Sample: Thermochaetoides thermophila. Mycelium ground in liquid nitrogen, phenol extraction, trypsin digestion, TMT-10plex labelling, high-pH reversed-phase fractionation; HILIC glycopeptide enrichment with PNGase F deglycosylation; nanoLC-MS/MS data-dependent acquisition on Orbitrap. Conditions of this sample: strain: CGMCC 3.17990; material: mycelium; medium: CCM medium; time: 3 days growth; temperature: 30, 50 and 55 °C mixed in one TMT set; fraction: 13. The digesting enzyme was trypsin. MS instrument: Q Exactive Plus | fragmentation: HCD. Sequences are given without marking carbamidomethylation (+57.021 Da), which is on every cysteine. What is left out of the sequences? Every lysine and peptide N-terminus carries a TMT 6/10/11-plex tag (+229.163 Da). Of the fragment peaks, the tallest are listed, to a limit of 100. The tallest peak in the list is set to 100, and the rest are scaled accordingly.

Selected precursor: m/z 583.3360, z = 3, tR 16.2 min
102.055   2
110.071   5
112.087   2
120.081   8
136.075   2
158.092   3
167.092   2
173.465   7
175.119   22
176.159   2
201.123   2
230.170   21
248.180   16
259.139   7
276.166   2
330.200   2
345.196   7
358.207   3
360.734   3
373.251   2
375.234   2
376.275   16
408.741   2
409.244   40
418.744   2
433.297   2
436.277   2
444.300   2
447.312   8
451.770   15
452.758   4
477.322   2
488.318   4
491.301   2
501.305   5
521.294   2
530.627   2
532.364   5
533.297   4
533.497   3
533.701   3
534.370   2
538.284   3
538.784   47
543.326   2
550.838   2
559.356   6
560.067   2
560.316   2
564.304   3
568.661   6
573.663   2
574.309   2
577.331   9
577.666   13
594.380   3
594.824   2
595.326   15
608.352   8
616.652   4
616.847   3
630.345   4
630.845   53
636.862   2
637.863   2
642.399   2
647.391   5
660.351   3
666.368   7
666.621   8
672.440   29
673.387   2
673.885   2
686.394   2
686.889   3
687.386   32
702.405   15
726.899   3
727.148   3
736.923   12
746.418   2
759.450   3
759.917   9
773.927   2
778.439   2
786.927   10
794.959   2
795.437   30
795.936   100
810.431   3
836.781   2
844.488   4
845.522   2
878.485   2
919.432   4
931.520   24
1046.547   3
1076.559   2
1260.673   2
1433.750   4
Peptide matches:
1. DKDSGN[Deamidated]LAIVTR (98%)
PTMs: deamidation on N6 | Chemical formula: C69[13C]8H132N18[15N]2O25 | Theoretical neutral mass: 1746.9882 Da | Share of listed intensity explained: 50% | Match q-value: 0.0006 | Protein's organism: Chaetomium thermophilum | Observed mass: 1746.986 Da
Identified fragments: y_1 = 175.12, y_2 = 276.17, y_3 = 375.23, y_4 = 488.32, y_5 = 559.36, y_6 = 672.44, y_8 = 844.49, y_9 = 931.52, y_10 = 1046.55, y_11^2 = 702.41, b_1 = 345.20, b_3^2 = 409.24, b_4^2 = 452.76, b_6 = 1076.56, b_6^2 = 538.78, b_7^2 = 595.33, b_8 = 1260.67, b_8^2 = 630.85, b_9^2 = 687.39, b_10^2 = 736.92, y_1-NH3 = 158.09, y_2-NH3 = 259.14, y_3-NH3 = 358.21, b_11-H2O^2 = 778.44, precursor-H2O^3 = 577.33, int. VT = 201.12, imm. R-NH3 = 112.09, whole tag = 230.17, precursor-H2O^3+i = 577.67